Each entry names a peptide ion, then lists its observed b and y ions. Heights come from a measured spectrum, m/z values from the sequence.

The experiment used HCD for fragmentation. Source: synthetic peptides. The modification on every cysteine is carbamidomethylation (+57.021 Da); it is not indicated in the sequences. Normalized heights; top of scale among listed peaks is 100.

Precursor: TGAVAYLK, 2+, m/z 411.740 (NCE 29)
147.113 32 y1
159.076 98 b2
230.114 50 b3
260.197 27 y2
297.186 4 y5²⁺
329.182 6 b4
361.216 3 y7²⁺
423.260 26 y3
494.297 69 y4
593.366 72 y5
664.403 74 y6
721.424 100 y7

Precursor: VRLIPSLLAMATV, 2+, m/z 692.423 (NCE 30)
118.086 10 y1
219.134 48 y2
256.177 3 b2
290.171 4 y3
390.261 14 b7²⁺
421.212 4 y4
446.803 71 b8²⁺
482.321 100 b9²⁺
547.841 11 b10²⁺
583.360 6 b11²⁺
633.884 11 b12²⁺
666.430 5 b6
779.514 41 b7
892.598 30 b8
902.502 3 y9
963.635 88 b9
1094.675 36 b10
1165.713 34 b11
1266.760 3 b12

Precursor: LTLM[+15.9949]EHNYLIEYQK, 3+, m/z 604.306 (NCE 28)
147.113 6 y1
215.139 17 b2
275.171 3 y2
340.684 1 y5²⁺
428.205 3 b7²⁺
438.235 8 y3
509.737 4 b8²⁺
566.279 5 b9²⁺
567.277 12 y4
604.301 100 b5
604.309 100 y9²⁺
668.830 4 y10²⁺
680.361 14 y5
687.342 2 b11²⁺
741.360 2 b6
742.348 13 y11²⁺
793.445 9 y6
798.890 56 y12²⁺
849.414 48 y13²⁺
855.403 5 b7
956.509 4 y7
1018.466 3 b8
1070.552 3 y8
1131.550 4 b9

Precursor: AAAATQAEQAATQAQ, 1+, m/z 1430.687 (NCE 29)
285.156 12 b4
386.203 12 b5
447.220 9 y4
514.262 30 b6
585.299 41 b7
589.294 10 y6
714.342 36 b8
717.353 18 y7
842.400 78 b9
913.437 100 b10
984.474 39 b11
1085.522 13 b12
1213.581 17 b13
1284.618 21 b14

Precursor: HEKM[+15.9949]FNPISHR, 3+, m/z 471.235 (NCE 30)
175.119 17 y1
200.109 1 y3²⁺
267.109 10 b2
271.623 1 b4²⁺
305.177 32 y5²⁺
312.178 5 y2
345.157 15 b5²⁺
395.204 4 b3
399.210 55 y3
402.179 6 b6²⁺
450.705 8 b7²⁺
507.247 2 b8²⁺
512.294 18 y4
542.239 1 b4
573.298 3 y9²⁺
609.347 100 y5
637.819 4 y10²⁺
689.308 10 b5
723.390 6 y6
803.350 6 b6
870.458 2 y7

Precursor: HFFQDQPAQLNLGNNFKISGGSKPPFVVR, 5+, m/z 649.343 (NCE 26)
175.119 5 y1
280.634 7 b4²⁺
285.135 15 b2
309.192 2 y5²⁺
338.148 24 b5²⁺
357.719 44 y6²⁺
373.256 1 y3
402.177 23 b6²⁺
421.766 1 y7²⁺
432.203 18 b3
450.704 23 b7²⁺
465.282 1 y8²⁺
486.222 13 b8²⁺
493.793 1 y9²⁺
520.324 1 y4
522.303 5 y10²⁺
544.979 1 y15³⁺
550.251 6 b9²⁺
560.262 29 b4
565.819 12 y11²⁺
582.993 3 y16³⁺
602.000 42 y17³⁺
617.377 10 y5
622.362 11 y12²⁺
639.695 30 y18³⁺
675.289 29 b5
677.709 68 y19³⁺
686.409 5 y13²⁺
714.430 41 y6
715.404 66 y20³⁺
720.357 5 b12²⁺
758.090 39 y21³⁺
781.769 12 y22³⁺
803.347 100 b6
814.120 51 y23³⁺
816.965 4 y15²⁺
873.986 6 y16²⁺
902.497 28 y17²⁺
959.039 9 y18²⁺
971.437 11 b8
1016.060 11 y19²⁺
1043.600 2 y10
1072.602 3 y20²⁺
1099.496 8 b9
1130.632 2 y11
1136.632 1 y21²⁺

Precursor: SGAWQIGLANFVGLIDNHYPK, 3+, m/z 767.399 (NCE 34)
145.061 22 b2
147.113 36 y1
216.098 33 b3
244.166 62 y2
402.177 38 b4
407.229 17 y3
528.777 10 y9²⁺
530.236 24 b5
544.288 10 y4
578.311 15 y10²⁺
643.320 27 b6
651.846 12 y11²⁺
658.331 21 y5
744.386 18 y13²⁺
773.358 32 y6
829.438 35 y15²⁺
885.981 27 y16²⁺
999.526 23 y8
1056.547 100 y9
1155.616 38 y10

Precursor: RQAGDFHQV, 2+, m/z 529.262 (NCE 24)
246.145 16 y2
285.167 1 b2
383.204 4 y3
406.694 20 b7²⁺
470.723 100 b8²⁺
528.253 44 b5
530.272 26 y4
675.321 9 b6
773.358 1 y7
812.380 43 b7
901.416 1 y8

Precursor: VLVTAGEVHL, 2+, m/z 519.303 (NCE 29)
132.102 1 y1
213.160 100 b2
269.161 33 y2
312.228 12 b3
313.169 1 y6²⁺
363.693 3 y7²⁺
368.229 10 y3
413.227 4 y8²⁺
413.276 4 b4
469.769 1 y9²⁺
484.313 1 b5
497.272 2 y4
554.293 27 y5
625.330 40 y6
726.378 95 y7
825.446 97 y8
938.531 10 y9

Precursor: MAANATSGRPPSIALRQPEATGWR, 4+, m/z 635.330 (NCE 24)
175.119 1 y1
203.085 33 b2
274.122 17 b3
360.177 2 y6²⁺
388.165 8 b4
430.706 1 b9²⁺
459.202 10 b5
560.250 1 b6
560.306 2 y15³⁺
571.275 1 b12²⁺
590.305 1 y5
612.339 4 y16³⁺
642.844 1 y11²⁺
660.357 43 y18³⁺
694.040 100 y19³⁺
699.386 1 y12²⁺
717.719 50 y20³⁺
719.347 1 y6
755.733 63 y21³⁺
779.412 92 y22³⁺
788.734 1 b23³⁺
791.428 2 y14²⁺
803.091 43 y23³⁺
816.400 1 y7
839.955 4 y15²⁺
860.404 1 b9

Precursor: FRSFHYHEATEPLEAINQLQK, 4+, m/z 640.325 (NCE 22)
147.113 28 y1
275.171 10 y2
372.224 11 y6²⁺
388.255 5 y3
407.743 15 y7²⁺
469.214 8 b11³⁺
472.264 11 y8²⁺
501.565 78 b12³⁺
516.314 7 y4
539.260 9 b13³⁺
577.332 10 y10²⁺
582.274 61 b14³⁺
605.953 22 b15³⁺
628.655 6 y16³⁺
630.357 70 y5
643.648 6 b16³⁺
703.318 100 b11²⁺
724.348 22 b18³⁺
743.441 34 y6
751.844 32 b12²⁺
762.043 7 b19³⁺
804.729 8 b20³⁺
808.386 62 b13²⁺
814.478 44 y7
872.908 44 b14²⁺
908.426 59 b15²⁺
943.521 43 y8
964.968 10 b16²⁺